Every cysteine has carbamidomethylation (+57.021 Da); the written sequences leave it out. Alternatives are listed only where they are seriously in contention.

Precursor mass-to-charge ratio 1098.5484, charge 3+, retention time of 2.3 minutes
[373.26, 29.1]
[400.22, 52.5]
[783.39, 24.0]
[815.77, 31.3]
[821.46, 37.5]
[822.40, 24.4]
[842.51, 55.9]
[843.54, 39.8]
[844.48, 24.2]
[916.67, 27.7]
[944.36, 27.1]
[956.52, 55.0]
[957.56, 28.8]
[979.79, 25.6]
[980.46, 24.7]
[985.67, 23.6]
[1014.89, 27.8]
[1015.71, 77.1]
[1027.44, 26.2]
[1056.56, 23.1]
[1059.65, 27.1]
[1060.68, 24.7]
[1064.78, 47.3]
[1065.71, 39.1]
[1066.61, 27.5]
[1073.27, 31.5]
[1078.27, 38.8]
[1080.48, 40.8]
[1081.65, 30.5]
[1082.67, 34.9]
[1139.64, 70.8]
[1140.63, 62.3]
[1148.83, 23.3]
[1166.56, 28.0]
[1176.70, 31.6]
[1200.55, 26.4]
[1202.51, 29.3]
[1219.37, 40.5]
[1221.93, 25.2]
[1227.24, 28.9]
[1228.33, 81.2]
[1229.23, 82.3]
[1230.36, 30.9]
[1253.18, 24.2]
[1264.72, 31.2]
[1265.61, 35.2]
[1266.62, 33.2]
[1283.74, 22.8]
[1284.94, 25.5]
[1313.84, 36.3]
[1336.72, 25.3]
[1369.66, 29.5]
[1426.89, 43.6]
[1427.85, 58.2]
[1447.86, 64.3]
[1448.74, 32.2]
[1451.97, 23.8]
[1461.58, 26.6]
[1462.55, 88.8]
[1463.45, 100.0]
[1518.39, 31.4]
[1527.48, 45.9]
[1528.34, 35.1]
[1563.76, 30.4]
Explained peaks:
400.22: y4
842.51: y8
1139.64: y11 +PSL
815.77: y16^2+
979.79: y19^2+ +QVT
1014.89: y20^2+ +A
1064.78: y21^2+ +V
1228.33: y25^2+
1451.97: y29^2+
1166.56: b12
1265.61: b13 +V
1336.72: b14 +A
1563.76: b16 +QV
1078.27: b22^2+
1447.86: b29^2+
1369.66: y28-H2O^2+
373.26: b4-H2O
1140.63: y11 13C
1266.62: b13 13C
Candidates:
1. GVSFFN(+0.98)SVGGNVVAQVTGM(+15.99)GDNPSLSELIGPVK (low)
2. GVSFFNSVGGNVVAQVTGM(+15.99)GDN(+0.98)PSLSELIGPVK (very low)
3. GVSFFNSVGGN(+0.98)VVAQVTGM(+15.99)GDNPSLSELIGPVK (very low)
The fragments leave the site open.

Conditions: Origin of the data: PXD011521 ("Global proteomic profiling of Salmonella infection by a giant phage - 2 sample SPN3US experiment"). Peptides were generated by digestion with trypsin. For these measurements the instrument was LTQ Orbitrap Velos. Fragments were measured at unit resolution, so match them within 0.5 m/z.